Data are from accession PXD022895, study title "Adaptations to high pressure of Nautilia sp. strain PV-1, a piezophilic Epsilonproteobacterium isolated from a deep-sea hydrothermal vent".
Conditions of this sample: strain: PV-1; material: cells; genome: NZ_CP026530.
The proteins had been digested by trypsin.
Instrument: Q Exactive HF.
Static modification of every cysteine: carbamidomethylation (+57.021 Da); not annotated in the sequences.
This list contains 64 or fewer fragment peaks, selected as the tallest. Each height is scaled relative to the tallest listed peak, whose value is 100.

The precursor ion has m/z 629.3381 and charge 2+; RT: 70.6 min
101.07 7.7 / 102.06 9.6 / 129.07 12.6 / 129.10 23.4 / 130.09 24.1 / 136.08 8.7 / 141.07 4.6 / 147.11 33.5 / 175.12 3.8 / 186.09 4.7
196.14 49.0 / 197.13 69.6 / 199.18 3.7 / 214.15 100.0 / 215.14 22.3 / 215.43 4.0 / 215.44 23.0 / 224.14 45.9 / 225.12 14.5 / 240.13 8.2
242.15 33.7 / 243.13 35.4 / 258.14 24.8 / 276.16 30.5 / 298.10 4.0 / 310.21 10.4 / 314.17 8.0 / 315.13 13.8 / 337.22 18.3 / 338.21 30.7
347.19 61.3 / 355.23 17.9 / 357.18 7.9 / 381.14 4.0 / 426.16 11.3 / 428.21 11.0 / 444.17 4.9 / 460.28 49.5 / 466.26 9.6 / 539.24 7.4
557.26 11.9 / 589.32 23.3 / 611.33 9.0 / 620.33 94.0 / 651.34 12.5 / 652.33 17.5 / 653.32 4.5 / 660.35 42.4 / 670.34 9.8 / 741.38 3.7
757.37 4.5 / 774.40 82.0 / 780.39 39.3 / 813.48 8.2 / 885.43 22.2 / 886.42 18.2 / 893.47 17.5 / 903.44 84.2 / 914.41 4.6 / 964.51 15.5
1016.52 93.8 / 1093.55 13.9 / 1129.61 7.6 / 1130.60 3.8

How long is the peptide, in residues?
A total of 11 residues.

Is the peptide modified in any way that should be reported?
Nope.

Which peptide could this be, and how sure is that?
QLLENAEIAEK (confidence 99%)

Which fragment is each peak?
147.11 -> y1; 276.16 -> y2; 347.19 -> y3; 460.28 -> y4; 589.32 -> y5; 660.35 -> y6; 774.40 -> y7; 903.44 -> y8; 1016.52 -> y9; 1129.61 -> y10; 242.15 -> b2; 355.23 -> b3; 129.10 -> y1-H2O; 130.09 -> y1-NH3; 258.14 -> y2-H2O; 757.37 -> y7-NH3; 885.43 -> y8-H2O; 886.42 -> y8-NH3; 224.14 -> b2-H2O; 225.12 -> b2-NH3; 337.22 -> b3-H2O; 338.21 -> b3-NH3; 466.26 -> b4-H2O; 651.34 -> b6-H2O; 652.33 -> b6-NH3; 780.39 -> b7-H2O; 893.47 -> b8-H2O; 964.51 -> b9-H2O; 1093.55 -> b10-H2O; 101.07 -> a1; 214.15 -> a2; 620.33 -> p-H2O^2; 186.09 -> internal-NA; 215.14 -> internal-LE-CO; 243.13 -> internal-LE; 314.17 -> internal-AEI; 315.13 -> internal-ENA; 357.18 -> internal-LEN; 428.21 -> internal-LENA; 444.17 -> internal-ENAE; 102.06 -> imm(E)

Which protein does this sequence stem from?
Fumarate hydratase, alpha subunit (NAMH_1233, B9L5I8, Nautilia profundicola), residues 50 to 60.

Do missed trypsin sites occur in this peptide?
No site was missed.